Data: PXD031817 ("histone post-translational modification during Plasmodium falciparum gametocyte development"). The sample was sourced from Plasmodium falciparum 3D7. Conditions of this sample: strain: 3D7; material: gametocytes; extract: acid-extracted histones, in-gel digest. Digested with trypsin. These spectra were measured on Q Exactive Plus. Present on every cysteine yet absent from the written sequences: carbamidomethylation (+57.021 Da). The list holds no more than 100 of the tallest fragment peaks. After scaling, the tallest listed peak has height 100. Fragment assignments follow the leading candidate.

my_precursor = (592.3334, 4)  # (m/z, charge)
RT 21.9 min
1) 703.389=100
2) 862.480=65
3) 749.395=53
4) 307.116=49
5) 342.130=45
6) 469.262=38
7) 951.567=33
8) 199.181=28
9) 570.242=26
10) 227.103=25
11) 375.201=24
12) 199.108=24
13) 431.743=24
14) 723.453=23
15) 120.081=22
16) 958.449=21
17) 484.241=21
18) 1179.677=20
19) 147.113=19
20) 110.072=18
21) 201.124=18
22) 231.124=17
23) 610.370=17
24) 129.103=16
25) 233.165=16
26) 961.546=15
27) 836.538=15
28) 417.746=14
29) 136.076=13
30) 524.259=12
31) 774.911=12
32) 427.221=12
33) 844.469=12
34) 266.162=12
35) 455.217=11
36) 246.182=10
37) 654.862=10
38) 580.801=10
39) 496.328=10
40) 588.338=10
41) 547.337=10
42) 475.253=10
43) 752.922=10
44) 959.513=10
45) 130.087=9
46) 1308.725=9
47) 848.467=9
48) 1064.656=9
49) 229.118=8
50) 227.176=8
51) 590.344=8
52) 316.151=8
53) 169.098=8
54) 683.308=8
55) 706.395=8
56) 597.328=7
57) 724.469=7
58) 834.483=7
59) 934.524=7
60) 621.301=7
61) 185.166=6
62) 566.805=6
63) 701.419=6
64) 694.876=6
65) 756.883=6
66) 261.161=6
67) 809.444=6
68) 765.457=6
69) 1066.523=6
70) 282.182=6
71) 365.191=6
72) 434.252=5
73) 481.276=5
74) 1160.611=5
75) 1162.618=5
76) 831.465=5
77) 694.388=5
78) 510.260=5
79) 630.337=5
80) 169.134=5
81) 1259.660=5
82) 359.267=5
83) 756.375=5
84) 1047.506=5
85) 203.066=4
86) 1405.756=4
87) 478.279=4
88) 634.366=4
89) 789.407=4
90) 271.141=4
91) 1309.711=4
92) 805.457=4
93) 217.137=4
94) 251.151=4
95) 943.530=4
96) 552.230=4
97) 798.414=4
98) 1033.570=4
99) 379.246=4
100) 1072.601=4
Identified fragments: 147.113 y1+ +K | 246.182 y2+ +V | 359.267 y3+ +L | 496.328 y4+ +H | 610.370 y5+ +N | 723.453 y6+ +L | 836.538 y7+ +I | 951.567 y8+ +D | 1064.656 y9+ +I | 1179.677 y10+ +D | 590.344 y10++ | 1308.725 y11+ +E | 654.862 y11++ | 1405.756 y12+ +P | 703.389 y12++ | 469.262 y12+++ | 752.922 y13++ +V | 266.162 b2+ +KH | 434.252 b4+ +PA | 547.337 b5+ +L | 634.366 b6+ +S | 749.395 b7+ +D | 375.201 b7++ | 862.480 b8+ +I | 431.743 b8++ | 961.546 b9+ +V | 481.276 b9++ | 129.103 y1-H2O+ | 130.087 y1-NH3+ | 694.388 y12-H2O++ | 694.876 y12-NH3++ | 844.469 b8-H2O+ | 943.530 b9-H2O+ | 756.883 b14-H2O++ | 834.483 a8+ | 169.098 internal PA | 199.108 internal PE-CO | 199.181 internal IL-CO | 201.124 internal LS | 203.066 internal SD | 227.103 internal PE | 227.176 internal IL | 229.118 internal DI | 251.151 internal HL | 282.182 internal PAL | 316.151 internal LSD | 342.130 internal PED | 365.191 internal LNH | 455.217 internal PEDI | 478.279 internal ILNH | 484.241 internal PALSD | 570.242 internal PEDID | 597.328 internal PALSDI | 110.072 imm(H)
Possible sequences:
#1 KHPALSDIVPEDIDILNHLVK - confident, 99%
Mods: none; Matched intensity: 69%; Protein: Nucleosome assembly protein (PF3D7_0919000, Q8I2W3)